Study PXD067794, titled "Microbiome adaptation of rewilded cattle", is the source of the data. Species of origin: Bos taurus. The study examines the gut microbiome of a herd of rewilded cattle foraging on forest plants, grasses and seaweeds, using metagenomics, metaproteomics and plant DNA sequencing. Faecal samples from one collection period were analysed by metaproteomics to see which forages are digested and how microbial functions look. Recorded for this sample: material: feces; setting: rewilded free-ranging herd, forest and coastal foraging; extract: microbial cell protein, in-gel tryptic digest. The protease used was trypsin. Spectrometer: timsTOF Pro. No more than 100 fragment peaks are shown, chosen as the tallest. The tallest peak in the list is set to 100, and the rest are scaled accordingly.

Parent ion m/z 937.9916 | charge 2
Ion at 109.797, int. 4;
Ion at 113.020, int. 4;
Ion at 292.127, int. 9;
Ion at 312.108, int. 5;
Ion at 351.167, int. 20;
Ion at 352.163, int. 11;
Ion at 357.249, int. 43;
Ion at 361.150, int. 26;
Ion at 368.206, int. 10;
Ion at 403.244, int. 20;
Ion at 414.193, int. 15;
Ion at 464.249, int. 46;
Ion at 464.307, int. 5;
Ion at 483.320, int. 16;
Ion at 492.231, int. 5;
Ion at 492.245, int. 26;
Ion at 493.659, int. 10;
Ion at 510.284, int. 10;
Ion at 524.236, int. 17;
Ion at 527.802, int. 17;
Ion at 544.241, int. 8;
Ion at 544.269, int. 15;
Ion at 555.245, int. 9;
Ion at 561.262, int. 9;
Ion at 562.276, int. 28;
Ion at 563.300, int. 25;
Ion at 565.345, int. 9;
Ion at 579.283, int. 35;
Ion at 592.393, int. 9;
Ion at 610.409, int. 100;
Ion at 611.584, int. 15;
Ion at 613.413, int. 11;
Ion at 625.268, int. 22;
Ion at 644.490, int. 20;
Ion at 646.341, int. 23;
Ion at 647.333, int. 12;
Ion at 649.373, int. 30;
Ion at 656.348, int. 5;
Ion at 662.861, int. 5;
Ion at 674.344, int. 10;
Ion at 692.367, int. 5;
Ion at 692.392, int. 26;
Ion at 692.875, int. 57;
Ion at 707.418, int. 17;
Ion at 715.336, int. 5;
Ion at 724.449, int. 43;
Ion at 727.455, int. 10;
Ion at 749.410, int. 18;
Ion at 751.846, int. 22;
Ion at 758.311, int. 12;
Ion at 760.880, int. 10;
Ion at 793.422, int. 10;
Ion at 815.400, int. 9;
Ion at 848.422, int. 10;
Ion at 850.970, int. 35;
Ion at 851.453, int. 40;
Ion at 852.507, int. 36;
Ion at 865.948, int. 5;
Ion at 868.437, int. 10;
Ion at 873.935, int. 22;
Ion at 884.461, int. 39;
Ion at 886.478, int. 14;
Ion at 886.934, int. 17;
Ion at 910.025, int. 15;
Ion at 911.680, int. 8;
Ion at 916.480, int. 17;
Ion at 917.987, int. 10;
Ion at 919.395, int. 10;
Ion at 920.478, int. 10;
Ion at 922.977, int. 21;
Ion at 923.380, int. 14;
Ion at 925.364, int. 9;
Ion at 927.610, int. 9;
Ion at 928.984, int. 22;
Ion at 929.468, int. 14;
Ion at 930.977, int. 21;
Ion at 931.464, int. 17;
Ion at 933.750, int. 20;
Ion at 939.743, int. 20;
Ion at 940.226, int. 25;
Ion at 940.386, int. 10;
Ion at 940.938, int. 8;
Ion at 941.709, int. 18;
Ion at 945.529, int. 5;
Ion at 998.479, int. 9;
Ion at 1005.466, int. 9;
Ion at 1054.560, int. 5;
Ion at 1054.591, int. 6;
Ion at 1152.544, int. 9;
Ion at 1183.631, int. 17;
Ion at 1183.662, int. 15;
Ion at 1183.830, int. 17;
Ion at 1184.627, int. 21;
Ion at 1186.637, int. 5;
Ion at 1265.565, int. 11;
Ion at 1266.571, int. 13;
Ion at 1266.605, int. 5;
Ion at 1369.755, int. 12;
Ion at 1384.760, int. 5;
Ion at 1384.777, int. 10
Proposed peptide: SSGFLSIEW(+15.99)QNPRPLK
Confidence: 90%
Lower-ranked matches: none
Modified residues: oxidation on W9; Molecular formula: C85H131N23O25; Calculated monoisotopic mass: 1873.9686 Da; Mass error: -0.0 ppm; Explained intensity: 32%; Backbone bonds with an ion: 9 of 15; Residues whose order the peaks leave open: G3-L5, P12-R13, P14-K16
Assigned peaks:
  357.249 y3
  610.409 y5
  724.449 y6
  852.507 y7
  1054.591 y8
  527.802 y8^2
  1183.631 y9
  850.970 y14^2
  492.245 b5
  579.283 b6
  692.367 b7
  1265.565 b11
  707.418 y6-NH3
  361.150 b4-H2O
  561.262 b6-H2O
  674.344 b7-H2O
  1005.466 b9-H2O
  928.984 parent-H2O^2
  929.468 parent-NH3^2
  368.206 int(NPR)
  1184.627 y9 M+1
  1266.571 b11 M+1